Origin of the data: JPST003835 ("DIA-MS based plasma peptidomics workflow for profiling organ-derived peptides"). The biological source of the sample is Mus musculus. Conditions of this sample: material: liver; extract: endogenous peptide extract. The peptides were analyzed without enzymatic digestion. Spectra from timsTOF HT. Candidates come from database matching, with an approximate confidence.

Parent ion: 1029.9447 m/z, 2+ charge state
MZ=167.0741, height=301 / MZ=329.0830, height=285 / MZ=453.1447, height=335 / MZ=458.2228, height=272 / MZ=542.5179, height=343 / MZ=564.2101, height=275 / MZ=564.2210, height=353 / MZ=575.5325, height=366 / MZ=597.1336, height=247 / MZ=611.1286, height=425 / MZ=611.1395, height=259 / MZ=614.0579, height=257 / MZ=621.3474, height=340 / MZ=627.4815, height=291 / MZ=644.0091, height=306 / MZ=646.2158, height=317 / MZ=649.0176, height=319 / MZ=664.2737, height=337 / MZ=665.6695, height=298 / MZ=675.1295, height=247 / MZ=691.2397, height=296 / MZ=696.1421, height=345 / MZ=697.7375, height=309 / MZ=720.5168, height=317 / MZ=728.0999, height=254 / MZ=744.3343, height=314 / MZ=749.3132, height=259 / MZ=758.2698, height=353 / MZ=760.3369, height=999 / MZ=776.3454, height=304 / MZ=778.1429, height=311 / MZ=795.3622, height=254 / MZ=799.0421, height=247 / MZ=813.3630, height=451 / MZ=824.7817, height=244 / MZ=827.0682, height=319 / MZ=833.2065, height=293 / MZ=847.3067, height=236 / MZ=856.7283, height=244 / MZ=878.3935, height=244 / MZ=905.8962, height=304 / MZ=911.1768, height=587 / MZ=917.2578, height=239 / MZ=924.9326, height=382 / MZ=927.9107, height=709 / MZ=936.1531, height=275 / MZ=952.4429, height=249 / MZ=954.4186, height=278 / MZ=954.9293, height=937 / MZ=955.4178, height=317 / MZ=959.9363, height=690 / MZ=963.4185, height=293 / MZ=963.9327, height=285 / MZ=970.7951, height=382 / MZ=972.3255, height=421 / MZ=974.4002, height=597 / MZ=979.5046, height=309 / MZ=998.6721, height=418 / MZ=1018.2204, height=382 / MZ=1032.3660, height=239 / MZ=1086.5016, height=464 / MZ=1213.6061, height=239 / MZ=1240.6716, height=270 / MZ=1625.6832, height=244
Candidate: EEEEEEAKPVEPVEETAD (90%)
PTMs: none
Calculated monoisotopic mass: 2057.8801 Da
Precursor error: -2.5 ppm
Bond coverage: 7 of 17
Species: Mus musculus
Measured neutral mass: 2057.875 Da
Order not fixed by the main ion series: E6-A7, P9-E11, P12-V13, E14-T16
Peak identities:
458.22  int(EEAK)
564.21  y5
646.22  b5
760.34  y7
927.91  b16(2+)
954.42  b17-H2O(2+)
954.93  b17-NH3(2+)
963.42  b17(2+)
974.40  b8
1213.61  y11